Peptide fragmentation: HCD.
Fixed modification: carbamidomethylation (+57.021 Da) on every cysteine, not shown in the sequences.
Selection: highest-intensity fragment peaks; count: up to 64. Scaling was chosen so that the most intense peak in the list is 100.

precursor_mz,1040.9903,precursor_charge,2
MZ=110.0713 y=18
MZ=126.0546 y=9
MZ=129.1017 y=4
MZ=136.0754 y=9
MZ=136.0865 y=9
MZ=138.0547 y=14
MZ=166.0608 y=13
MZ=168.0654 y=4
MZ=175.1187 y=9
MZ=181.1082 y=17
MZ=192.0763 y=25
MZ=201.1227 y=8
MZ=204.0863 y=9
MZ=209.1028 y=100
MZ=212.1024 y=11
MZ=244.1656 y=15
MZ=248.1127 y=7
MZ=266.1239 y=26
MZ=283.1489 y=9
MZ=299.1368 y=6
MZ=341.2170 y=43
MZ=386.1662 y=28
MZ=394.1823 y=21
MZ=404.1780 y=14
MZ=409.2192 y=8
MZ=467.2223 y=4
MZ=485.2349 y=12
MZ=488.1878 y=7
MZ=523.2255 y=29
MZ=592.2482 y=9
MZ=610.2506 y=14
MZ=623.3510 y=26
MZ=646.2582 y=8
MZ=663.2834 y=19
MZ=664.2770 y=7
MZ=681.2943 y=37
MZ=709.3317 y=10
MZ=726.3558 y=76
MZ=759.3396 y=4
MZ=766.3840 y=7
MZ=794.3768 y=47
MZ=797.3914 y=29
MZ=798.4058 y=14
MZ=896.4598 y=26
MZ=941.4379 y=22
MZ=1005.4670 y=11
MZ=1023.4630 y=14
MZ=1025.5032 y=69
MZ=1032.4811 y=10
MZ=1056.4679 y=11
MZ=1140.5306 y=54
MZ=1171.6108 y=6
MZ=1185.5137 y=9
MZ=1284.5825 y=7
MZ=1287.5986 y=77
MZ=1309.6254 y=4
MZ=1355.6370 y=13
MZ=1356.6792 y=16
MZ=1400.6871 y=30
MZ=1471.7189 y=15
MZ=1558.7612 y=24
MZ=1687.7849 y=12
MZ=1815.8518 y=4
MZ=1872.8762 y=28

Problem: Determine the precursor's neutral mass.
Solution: Neutral mass: 2079.966 Da; formula: (m/z − 1.00728) × 2.

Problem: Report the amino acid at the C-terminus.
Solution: Arginine (R).

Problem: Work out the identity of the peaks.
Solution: 175.1187 -> y1, 409.2192 -> y3, 726.3558 -> y6, 797.3914 -> y7, 896.4598 -> y8, 1025.5032 -> y9, 1140.5306 -> y10, 1287.5986 -> y11, 1400.6871 -> y12, 1471.7189 -> y13, 1558.7612 -> y14, 1687.7849 -> y15, 1815.8518 -> y16, 1872.8762 -> y17, 1005.4670 -> y18^2+, 209.1028 -> b2, 266.1239 -> b3, 394.1823 -> b4, 523.2255 -> b5, 610.2506 -> b6, 681.2943 -> b7, 794.3768 -> b8, 941.4379 -> b9, 1056.4679 -> b10, 1185.5137 -> b11, 1284.5825 -> b12, 709.3317 -> y6-NH3, 248.1127 -> b3-H2O, 592.2482 -> b6-H2O, 663.2834 -> b7-H2O, 181.1082 -> a2, 766.3840 -> a8, 1032.4811 -> precursor-NH3^2+, 110.0713 -> immonium H, 136.0754 -> immonium Y

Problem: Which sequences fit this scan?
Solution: AHGQESAIFN(+0.98)EVAPGYFSR
Confidence in the match: 99%

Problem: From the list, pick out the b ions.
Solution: b2, b3, b4, b5, b6, b7, b8, b9, b10, b11 and b12.

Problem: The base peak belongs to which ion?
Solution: It is b2 at m/z 209.1028: the first 2 residues (AH), charge 1+.

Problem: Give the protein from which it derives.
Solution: Secreted and transmembrane protein 1 (SECTM1, Q8WVN6), residues 70 to 88.

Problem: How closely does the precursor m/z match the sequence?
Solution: The calculated value is m/z 1040.9898, and the resulting error is +0.5 ppm.